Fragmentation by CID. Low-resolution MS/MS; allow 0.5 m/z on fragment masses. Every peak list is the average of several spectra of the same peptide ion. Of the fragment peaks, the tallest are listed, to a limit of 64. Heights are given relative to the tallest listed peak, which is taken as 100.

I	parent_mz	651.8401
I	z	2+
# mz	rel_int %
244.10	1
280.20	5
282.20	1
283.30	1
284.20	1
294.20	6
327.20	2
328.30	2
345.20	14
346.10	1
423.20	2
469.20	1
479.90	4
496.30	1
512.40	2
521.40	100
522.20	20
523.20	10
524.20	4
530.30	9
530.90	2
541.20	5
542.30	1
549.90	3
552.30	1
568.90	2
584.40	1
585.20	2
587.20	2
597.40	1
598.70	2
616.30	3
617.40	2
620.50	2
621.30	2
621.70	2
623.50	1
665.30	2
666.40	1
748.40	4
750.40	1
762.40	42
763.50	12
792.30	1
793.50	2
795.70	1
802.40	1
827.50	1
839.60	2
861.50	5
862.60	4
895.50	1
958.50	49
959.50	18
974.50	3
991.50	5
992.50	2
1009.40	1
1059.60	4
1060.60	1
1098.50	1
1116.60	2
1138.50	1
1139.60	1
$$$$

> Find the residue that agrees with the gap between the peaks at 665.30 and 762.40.
A gap of 97.10 fits proline (P), residue mass 97.05.

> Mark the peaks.
ion	m/z
y2 +FK	294.20
y5 +LEE	665.30
y6 +P	762.40
y7 +V	861.50
y8 +P	958.50
y8++	479.90
y9 +T	1059.60
y9++	530.30
b3 +WGT	345.20
b5 +PV	541.20
y9-H2O++	521.40
y10-H2O++	549.90
b9-H2O	991.50
b5 isotope	542.30
y6 isotope	763.50
y8 isotope	959.50
y9 isotope	1060.60

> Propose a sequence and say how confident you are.
WGTPVPLEEFK
Reliability: very high, 99%
Also possible: none found